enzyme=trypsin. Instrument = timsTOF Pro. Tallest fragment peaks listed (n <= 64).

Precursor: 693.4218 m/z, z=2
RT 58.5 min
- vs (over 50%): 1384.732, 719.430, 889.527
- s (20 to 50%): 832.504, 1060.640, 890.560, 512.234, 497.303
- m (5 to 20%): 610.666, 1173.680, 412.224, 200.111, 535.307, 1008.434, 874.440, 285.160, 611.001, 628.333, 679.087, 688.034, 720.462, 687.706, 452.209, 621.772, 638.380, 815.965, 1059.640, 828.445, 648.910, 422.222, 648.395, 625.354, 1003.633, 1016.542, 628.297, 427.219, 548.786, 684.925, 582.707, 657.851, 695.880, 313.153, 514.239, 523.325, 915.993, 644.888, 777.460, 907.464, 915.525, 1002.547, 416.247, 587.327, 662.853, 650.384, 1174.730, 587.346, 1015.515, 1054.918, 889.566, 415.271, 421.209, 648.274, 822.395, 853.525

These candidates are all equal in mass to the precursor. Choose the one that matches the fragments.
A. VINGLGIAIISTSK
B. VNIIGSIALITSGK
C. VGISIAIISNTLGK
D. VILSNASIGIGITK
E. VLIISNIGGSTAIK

A = VINGLGIAIISTSK.

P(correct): 99%
What each peak is: 422.222 y4; 535.307 y5; 648.395 y6; 719.430 y7; 832.504 y8; 889.527 y9; 1059.640 y11; 1173.680 y12; 587.346 y12^2+; 497.303 b5; 650.384 b7-17